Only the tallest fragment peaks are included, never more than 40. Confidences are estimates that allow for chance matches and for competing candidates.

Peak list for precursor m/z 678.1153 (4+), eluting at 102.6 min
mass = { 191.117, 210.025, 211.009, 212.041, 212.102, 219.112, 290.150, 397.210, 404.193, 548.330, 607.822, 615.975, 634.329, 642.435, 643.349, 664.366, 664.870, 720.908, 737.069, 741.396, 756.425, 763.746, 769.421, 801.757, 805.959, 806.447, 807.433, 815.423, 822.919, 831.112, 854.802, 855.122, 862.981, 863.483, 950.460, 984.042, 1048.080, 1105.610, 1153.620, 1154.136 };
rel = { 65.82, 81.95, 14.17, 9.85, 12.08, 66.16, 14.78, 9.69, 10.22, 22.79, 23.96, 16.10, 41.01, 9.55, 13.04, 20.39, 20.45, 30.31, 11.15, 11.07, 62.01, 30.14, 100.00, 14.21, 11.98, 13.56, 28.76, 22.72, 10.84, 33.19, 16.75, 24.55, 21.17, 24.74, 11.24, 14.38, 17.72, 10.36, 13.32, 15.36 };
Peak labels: 191.117 a2 | 212.102 int NP | 219.112 b2 | 290.150 b3 | 404.193 b4 | 607.822 y10 2+ | 664.366 y11 2+ | 664.870 y11 2+ isotope | 720.908 y12 2+ | 737.069 y19 3+ | 756.425 y13 2+ | 769.421 y20 3+ | 805.959 y14 2+ | 807.433 y21 3+ | 831.112 y22 3+ | 854.802 y23 3+ | 862.981 y15 2+ | 863.483 y15 2+ isotope | 984.042 y17 2+ | 1048.080 y18 2+ | 1153.620 y20 2+
ID: FAANPNQNKNVALLSQLYHSPARR [0.99]
Intensity explained: 62%
Bonds covered: 13 of 23
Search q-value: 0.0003
Protein match: ELAV-like protein 1 (ELAVL1, Q15717)
Position in protein: 183-206
Neutral mass: 2708.432 Da
Stretches of unproven order: N8-K9, S15-R24

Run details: The study's record names Homo sapiens and Mus musculus. Proteins were proteolysed with trypsin. The spectra were recorded on Q Exactive.